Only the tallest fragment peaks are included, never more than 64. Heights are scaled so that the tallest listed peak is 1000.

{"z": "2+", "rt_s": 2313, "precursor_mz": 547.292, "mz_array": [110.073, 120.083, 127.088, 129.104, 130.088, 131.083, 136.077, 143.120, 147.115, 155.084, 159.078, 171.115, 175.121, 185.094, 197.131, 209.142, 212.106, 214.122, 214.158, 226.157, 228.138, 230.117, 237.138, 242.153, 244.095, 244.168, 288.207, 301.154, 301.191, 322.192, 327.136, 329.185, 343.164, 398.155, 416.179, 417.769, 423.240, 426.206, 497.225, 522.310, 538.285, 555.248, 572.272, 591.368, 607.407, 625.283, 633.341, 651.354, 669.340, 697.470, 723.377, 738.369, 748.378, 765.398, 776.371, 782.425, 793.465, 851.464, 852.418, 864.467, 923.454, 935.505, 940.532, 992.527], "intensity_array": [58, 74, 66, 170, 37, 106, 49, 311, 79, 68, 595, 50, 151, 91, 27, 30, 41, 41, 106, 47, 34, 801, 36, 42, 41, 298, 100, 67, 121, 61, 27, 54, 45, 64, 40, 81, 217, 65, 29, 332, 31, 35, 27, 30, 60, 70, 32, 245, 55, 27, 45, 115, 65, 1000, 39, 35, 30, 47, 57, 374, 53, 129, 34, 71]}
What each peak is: 175.121 [y(1) +R], 322.192 [y(2) +F], 423.240 [y(3) +T], 522.310 [y(4) +V], 651.354 [y(5) +E], 765.398 [y(6) +N], 864.467 [y(7) +V], 935.505 [y(8) +A], 992.527 [y(9) +G], 159.078 [b(2) +TG], 230.117 [b(3) +A], 329.185 [b(4) +V], 572.272 [b(6) +NE], 633.341 [y(5)-H2O], 748.378 [y(6)-NH3], 212.106 [b(3)-H2O], 426.206 [b(5)-NH3], 555.248 [b(6)-NH3], 131.083 [a(2)], 301.191 [a(4)], 538.285 [p-H2O++], 143.120 [internal-AV-CO], 171.115 [internal-AV], 214.122 [internal-VN], 228.138 [internal-GAV], 244.095 [internal-NE], 343.164 [internal-VNE], 120.083 [imm(F)]
Best hit: TGAVNEVTFR
Reliability: confident, 99%
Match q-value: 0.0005 | Observed mass: 1092.569 Da | Residues whose order the peaks leave open: none

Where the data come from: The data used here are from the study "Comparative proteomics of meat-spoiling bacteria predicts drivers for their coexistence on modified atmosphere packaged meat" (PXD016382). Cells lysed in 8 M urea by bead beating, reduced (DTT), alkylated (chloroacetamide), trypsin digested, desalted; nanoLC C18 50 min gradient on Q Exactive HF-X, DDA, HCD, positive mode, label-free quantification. Conditions of this sample: material: bacterial cells; medium: meat simulation medium; time: exponential growth phase. Proteolysis was carried out with trypsin. The fragmentation method was HCD, and the measurements were made on Q Exactive HF-X.